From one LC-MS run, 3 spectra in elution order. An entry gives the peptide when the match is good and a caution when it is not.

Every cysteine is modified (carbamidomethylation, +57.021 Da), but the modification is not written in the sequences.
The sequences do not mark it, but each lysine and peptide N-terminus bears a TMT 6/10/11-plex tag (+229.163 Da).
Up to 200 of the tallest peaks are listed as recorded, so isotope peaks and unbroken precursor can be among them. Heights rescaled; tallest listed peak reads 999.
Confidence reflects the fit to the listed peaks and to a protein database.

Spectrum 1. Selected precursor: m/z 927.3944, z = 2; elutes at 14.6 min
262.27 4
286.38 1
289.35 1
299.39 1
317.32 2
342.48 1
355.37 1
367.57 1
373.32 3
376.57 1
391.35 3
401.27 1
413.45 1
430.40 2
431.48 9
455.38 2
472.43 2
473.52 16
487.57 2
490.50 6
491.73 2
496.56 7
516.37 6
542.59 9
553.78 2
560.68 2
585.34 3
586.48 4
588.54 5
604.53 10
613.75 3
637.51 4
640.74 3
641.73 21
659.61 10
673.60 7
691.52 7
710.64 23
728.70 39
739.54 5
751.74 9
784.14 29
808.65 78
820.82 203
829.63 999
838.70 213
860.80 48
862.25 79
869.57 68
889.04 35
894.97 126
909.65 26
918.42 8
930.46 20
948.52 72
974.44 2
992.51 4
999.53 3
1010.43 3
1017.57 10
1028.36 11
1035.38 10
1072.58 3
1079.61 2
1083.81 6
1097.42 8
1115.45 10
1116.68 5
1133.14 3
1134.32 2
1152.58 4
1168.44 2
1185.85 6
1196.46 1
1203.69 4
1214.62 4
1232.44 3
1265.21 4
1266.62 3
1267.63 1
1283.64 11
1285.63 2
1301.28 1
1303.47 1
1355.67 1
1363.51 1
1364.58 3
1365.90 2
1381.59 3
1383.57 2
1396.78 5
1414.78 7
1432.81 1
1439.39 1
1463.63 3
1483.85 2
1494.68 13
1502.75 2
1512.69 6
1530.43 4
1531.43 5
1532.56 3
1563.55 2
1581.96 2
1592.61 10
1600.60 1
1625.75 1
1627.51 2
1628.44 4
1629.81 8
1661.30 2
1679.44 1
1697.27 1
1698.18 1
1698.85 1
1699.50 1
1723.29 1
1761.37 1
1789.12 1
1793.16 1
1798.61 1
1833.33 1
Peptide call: SRS(ph)VS(ph)PCSNVESR 0.40; or SRSVS(ph)PCS(ph)NVESR 0.20; or SRS(ph)VSPCS(ph)NVESR 0.10; or S(ph)RSVS(ph)PCSNVESR 0.05
Peak identities (top candidate): 641.73 b4-98, 808.65 b5-98, 948.52 y8

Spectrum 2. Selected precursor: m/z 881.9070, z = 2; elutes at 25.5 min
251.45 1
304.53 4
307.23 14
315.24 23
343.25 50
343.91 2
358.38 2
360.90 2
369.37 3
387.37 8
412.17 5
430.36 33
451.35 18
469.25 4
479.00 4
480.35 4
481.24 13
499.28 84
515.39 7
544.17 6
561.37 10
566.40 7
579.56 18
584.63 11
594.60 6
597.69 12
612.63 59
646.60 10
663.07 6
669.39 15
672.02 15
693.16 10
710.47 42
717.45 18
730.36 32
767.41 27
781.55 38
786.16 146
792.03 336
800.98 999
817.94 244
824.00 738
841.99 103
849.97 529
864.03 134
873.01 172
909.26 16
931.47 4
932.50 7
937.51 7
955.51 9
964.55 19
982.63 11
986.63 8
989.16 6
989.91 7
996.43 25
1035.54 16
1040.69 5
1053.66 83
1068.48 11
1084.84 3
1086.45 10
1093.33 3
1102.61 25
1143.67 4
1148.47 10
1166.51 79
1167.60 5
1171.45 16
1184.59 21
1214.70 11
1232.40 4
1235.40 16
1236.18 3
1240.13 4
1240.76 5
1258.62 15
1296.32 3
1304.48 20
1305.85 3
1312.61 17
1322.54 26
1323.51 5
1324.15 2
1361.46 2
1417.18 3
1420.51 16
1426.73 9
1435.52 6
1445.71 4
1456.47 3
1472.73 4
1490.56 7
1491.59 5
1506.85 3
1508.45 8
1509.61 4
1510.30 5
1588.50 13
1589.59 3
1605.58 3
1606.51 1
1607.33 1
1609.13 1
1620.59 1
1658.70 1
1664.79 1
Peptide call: ISS(ph)LGSQAMQM(ox)ER 0.95
Monoisotopic mass: 1761.7994 Da; Bonds covered: 5 of 12; Source protein: Breakpoint cluster region protein (BCR, P11274); Protein positions: 200-212
Peak identities: 315.24 a1, 343.25 b1, 430.36 b2, 499.28 b3-98, 612.63 b4-98, 767.41 b5, 781.55 y6, 873.01 parent-18(2+), 996.43 y8, 1053.66 b8 or y9, 1184.59 b9, 1322.54 y12-98, 1323.51 y12-98 13C

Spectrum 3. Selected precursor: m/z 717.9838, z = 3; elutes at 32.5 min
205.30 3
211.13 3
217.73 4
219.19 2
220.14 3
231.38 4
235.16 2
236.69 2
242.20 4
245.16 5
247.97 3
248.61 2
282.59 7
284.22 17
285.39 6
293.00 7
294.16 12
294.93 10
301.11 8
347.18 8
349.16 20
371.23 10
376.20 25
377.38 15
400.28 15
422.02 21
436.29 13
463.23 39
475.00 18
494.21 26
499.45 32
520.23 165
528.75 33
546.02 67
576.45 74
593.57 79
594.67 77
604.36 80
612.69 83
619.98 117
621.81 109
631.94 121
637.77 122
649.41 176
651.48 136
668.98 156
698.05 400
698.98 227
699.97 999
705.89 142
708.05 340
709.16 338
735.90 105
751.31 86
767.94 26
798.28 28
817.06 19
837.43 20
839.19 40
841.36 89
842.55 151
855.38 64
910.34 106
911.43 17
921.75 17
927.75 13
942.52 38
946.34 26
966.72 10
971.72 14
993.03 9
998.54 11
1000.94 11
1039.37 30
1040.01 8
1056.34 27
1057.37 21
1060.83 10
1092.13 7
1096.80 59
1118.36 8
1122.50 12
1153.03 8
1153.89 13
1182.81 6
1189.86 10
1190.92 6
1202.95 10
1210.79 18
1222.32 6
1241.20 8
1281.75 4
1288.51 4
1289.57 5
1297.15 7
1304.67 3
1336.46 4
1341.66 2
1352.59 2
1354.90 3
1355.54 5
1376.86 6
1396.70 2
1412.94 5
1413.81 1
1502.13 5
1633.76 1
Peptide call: ALS(ph)EEAWNSGFMGNSSR 0.90
Monoisotopic mass: 2150.9295 Da; Bonds covered: 11 of 16; Source protein: Isoform 3 of Ligand-dependent corepressor (LCOR, Q96JN0-3); Protein positions: 346-362
Peak identities: 349.16 y3, 463.23 y4, 520.23 y5, 528.75 y10(2+), 612.69 y11-18(2+), 621.81 y11(2+), 649.41 b9(2+), 651.48 y6, 668.98 b10-18(2+), 751.31 b11(2+), 767.94 b12-98(2+), 798.28 y7, 837.43 y8-18, 839.19 b5, 855.38 y8, 910.34 b6, 911.43 b6 13C, 942.52 y9, 946.34 b15(2+), 1039.37 y10-17, 1056.34 y10, 1057.37 y10 13C

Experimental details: Material from Homo sapiens was analysed. Conditions of this sample: strain: ALL-5 primary acute lymphoblastic leukemia cells; material: cells (G1 phase, elutriated); health: acute lymphoblastic leukemia; medium: Iscove's Modified Dulbecco's Medium with supplements; extract: phosphopeptide enriched (TiO2 and Fe-NTA). Digestion of the proteins employed trypsin. Instrument = Orbitrap Fusion Lumos. Fragment m/z values are accurate only to about 0.5.